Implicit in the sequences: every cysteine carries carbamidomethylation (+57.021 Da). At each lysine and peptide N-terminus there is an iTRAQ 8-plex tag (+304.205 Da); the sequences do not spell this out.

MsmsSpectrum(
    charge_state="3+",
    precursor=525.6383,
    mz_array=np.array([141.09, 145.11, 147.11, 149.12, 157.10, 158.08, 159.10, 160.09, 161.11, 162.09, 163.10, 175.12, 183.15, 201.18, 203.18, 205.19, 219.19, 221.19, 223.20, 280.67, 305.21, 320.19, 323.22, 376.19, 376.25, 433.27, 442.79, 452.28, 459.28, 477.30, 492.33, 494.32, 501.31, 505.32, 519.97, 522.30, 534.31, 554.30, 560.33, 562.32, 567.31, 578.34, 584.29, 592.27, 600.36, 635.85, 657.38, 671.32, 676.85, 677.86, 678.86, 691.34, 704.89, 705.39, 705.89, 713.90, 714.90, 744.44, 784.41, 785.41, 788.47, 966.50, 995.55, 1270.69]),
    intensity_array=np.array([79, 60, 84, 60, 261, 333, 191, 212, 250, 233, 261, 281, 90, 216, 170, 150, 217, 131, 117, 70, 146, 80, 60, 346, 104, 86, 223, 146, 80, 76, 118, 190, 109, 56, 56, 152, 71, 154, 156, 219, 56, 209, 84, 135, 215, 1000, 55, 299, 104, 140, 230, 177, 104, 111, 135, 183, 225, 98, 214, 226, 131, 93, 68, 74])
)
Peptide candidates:
1) FKVTDNSR 0.99
Mods: only the fixed ones | Precursor mass error: -6.8 ppm | Bonds covered: 6 of 7 | Neutral mass: 1573.893 Da
What each peak is:
175.12: y1
376.19: y3
442.79: b2^2
452.28: b1
492.33: b3^2
519.97: precursor-NH3^3
562.32: y7^2
592.27: y5
600.36: b5^2
657.38: b6^2
691.34: y6

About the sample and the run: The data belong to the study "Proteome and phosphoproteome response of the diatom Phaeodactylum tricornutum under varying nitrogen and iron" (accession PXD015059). Sample origin: Phaeodactylum tricornutum. Sample conditions: material: cells. Protease used: trypsin. The measurements were made on LTQ Orbitrap Velos.